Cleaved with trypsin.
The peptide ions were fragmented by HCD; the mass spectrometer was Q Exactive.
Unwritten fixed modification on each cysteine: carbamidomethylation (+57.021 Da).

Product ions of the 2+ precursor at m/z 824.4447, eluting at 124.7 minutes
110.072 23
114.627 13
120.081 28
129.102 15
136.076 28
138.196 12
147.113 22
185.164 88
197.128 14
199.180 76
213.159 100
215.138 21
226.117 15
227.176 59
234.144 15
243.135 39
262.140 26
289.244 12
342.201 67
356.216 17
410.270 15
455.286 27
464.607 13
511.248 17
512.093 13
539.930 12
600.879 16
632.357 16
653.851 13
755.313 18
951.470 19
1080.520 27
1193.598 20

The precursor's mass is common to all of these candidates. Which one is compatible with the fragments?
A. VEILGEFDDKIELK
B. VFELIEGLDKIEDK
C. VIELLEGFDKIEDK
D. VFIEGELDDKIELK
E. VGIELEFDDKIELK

VIELLEGFDKIEDK, listed as C.

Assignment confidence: very high
Fragment matches: 120.08 is imm F | 129.10 is y1-H2O | 147.11 is y1 | 185.16 is a2 | 199.18 is LL-CO internal | 213.16 is b2 | 215.14 is IE-CO internal | 227.18 is LL internal | 243.14 is IE internal | 262.14 is y2 | 342.20 is b3 | 356.22 is IEL internal | 455.29 is b4 | 632.36 is y5 | 653.85 is y11^2 | 951.47 is y8 | 1080.52 is y9 | 1193.60 is y10